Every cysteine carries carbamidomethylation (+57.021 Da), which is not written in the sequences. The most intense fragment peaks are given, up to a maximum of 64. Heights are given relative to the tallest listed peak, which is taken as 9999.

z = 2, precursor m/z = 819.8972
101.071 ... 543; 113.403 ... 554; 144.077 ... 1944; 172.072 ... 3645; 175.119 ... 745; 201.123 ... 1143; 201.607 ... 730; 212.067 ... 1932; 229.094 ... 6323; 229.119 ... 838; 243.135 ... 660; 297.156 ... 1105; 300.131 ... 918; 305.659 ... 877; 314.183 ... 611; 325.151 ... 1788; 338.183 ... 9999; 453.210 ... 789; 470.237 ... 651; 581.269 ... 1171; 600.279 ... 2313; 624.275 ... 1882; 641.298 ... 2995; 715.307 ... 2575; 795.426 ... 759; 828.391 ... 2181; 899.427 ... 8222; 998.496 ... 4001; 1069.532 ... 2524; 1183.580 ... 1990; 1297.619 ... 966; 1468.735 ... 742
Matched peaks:
  101.071 imm Q
  144.077 a1
  172.072 b1
  175.119 y1
  201.123 internal-LD-CO
  212.067 b2-NH3
  229.094 b2
  229.119 internal-LD
  300.131 internal-NNA
  314.183 a3
  325.151 b3-NH3
  338.183 y2
  453.210 y3
  600.279 y4
  624.275 b6-NH3
  641.298 b6
  715.307 y5
  828.391 y6
  899.427 y7
  998.496 y8
  1069.532 y9
  1183.580 y10
  1297.619 y11
Candidates, best first:
1) (carb)-QGLNNAVALDFDYR - leaning
Precursor neutral mass: 1637.780 Da

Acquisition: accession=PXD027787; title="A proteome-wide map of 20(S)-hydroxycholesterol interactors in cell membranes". The sample is from Mus musculus. The sample: strain: NIH3T3; material: cell lysate; extract: biotinylated 20(S)-hydroxycholesterol probe pulldown. The proteins were cleaved with trypsin. Fragmentation mode: HCD.